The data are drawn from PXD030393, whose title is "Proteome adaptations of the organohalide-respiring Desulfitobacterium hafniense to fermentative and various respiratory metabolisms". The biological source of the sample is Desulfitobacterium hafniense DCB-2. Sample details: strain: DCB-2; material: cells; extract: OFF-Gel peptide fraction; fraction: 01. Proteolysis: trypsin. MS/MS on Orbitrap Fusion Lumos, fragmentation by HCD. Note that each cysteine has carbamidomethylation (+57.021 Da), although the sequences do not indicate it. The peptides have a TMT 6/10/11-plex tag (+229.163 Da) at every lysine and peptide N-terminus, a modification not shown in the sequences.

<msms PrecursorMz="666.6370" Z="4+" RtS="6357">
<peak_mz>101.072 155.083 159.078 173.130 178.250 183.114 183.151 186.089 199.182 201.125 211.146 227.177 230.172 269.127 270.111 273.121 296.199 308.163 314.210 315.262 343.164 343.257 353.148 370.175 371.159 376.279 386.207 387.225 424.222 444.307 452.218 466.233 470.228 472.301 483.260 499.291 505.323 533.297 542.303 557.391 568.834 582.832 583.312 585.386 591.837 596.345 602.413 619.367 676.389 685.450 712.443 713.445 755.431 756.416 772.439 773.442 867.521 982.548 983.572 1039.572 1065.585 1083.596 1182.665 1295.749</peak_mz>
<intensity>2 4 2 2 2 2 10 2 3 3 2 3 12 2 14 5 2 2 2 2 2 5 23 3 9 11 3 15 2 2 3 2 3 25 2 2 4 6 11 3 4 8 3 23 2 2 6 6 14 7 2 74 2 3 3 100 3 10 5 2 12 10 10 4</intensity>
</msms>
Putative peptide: IEIQPGDTVIISANPIPGNEK (0.99)
Molecular formula: C113[13C]8H201N27[15N]2O37; Theoretical neutral mass: 2662.4947 Da; Precursor mass error: +9.1 ppm; Share of listed intensity explained: 84%; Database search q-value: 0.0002; Protein match: Ribonuclease J (rnj, B8FQY7); Residues: 317-337; Precursor neutral mass: 2662.519 Da
Ion assignments: 376.279 -> y1+, 505.323 -> y2+, 619.367 -> y3+, 676.389 -> y4+, 773.442 -> y5+, 387.225 -> y5++, 983.572 -> y7+, 343.257 -> b1+, 472.301 -> b2+, 585.386 -> b3+, 713.445 -> b4+, 867.521 -> b6+, 982.548 -> b7+, 1083.596 -> b8+, 1182.665 -> b9+, 1295.749 -> b10+, 755.431 -> y5-H2O+, 756.416 -> y5-NH3+, 1065.585 -> b8-H2O+, 315.262 -> a1+, 444.307 -> a2+, 557.391 -> a3+, 685.450 -> a4+, 155.083 -> internal PG, 159.078 -> internal SA, 173.130 -> internal TV-CO, 183.114 -> internal TV-H2O, 183.151 -> internal PI-CO, 186.089 -> internal AN, 199.182 -> internal II-CO, 201.125 -> internal TV, 211.146 -> internal PI, 227.177 -> internal II, 269.127 -> internal PGN, 270.111 -> internal PGD, 273.121 -> internal SAN, 296.199 -> internal TVI-H2O, 314.210 -> internal TVI, 370.175 -> internal SANP, 371.159 -> internal PGDT, 386.207 -> internal ISAN, 470.228 -> internal PGDTV, 583.312 -> internal PGDTVI, 101.072 -> imm. Q, 230.172 -> tag ion